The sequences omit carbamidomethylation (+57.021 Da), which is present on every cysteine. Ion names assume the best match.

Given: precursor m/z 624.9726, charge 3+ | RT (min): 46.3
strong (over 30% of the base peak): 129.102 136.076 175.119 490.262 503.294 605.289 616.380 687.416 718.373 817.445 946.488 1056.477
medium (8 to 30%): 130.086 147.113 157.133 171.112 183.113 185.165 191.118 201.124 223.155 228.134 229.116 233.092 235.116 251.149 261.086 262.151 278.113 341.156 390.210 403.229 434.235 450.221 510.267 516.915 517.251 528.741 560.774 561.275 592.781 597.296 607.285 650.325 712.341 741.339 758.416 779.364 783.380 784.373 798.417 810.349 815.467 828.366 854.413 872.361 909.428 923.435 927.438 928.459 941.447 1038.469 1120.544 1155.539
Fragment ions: 136.076 is immonium Y, 175.119 is y1, 201.124 is int VE-CO, 229.116 is int VE, 261.086 is b2-NH3, 278.113 is b2, 403.229 is y3, 490.262 is y4, 528.741 is b9(2+), 605.289 is y5, 650.325 is int PHTQSV, 718.373 is y6, 741.339 is b6, 798.417 is y14(2+), 810.349 is b7-H2O, 817.445 is y7, 828.366 is b7, 909.428 is b8-H2O, 927.438 is b8, 928.459 is y8-H2O, 946.488 is y8, 1038.469 is b9-H2O, 1056.477 is b9, 1155.539 is b10
Suggested sequence: YNPHTQSVEVLDSVER
Certainty: 99%
Other candidates: none
Chemical formula: C80H125N23O29 | Monoisotopic mass: 1871.9014 Da | Intensity explained: 51% | Backbone bonds with an ion: 10 of 15 | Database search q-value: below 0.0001
Looks chimeric with: ALHDQFAASNQAILQSR (3+), giving 262.151 is y2, 390.210 is y3, 503.294 is y4, 616.380 is y5, 687.416 is y6, 712.341 is b6, 783.380 is b7, 854.413 is b8, 941.447 is b9

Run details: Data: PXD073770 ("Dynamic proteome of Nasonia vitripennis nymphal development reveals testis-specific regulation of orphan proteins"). The sample originates from Nasonia vitripennis. Tissues crushed in liquid nitrogen, lysed in PBS with 0.1% SDS and protease inhibitors; 15 µg short-run SDS-PAGE, single band in-gel reduced, alkylated, trypsin-digested; label-free nanoLC-MS/MS on Q Exactive HF. Protease used: trypsin. The mass spectrometer was Q Exactive HF.